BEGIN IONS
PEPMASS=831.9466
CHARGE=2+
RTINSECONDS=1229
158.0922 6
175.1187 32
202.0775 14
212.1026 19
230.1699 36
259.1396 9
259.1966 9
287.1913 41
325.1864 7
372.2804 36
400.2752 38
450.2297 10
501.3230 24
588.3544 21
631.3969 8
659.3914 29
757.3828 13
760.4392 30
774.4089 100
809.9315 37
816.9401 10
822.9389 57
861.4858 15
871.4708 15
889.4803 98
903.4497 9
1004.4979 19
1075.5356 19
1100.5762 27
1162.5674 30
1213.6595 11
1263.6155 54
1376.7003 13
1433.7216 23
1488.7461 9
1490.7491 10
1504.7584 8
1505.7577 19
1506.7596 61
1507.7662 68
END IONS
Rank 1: [TMT6plex]-GITSATEPNISSTR (confidence 99%)
Modifications: a TMT 6/10/11-plex tag on the N-terminus | Chemical formula: C66[13C]4H120N19[15N]O26 | Calculated mass: 1661.8787 Da | Matched intensity: 76% | Cleavages seen: 10 of 13 | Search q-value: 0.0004 | Order not fixed by the main ion series: P8-N9, S11-T13
Annotation: 774.41 -> y7, 889.48 -> b7, 822.94 -> precursor-H2O 2+, 1263.62 -> y12, 287.19 -> b1, 400.28 -> b2, 372.28 -> a2, 230.17 -> tag ion, 175.12 -> y1, 1162.57 -> y11, 760.44 -> b6, 659.39 -> b5, 1100.58 -> b9, 501.32 -> b3, 588.35 -> b4, 212.10 -> internal PN, 1075.54 -> y10, 1004.50 -> y9, 861.49 -> a7, 871.47 -> b7-H2O, 757.38 -> y7-NH3, 1376.70 -> y13, 1213.66 -> b10, 450.23 -> y4, 259.14 -> y2-NH3, 903.45 -> y8, 259.20 -> a1, 631.40 -> a5, 325.19 -> internal PNI, 158.09 -> y1-NH3

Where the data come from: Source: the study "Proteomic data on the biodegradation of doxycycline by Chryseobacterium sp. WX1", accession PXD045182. The material is from Chryseobacterium sp. P567. Sample details: strain: WX1; material: cells; time: 24 h; medium: doxycycline degradation medium. The digesting enzyme was trypsin. Precursors were fragmented using HCD; instrument: Orbitrap Exploris 480.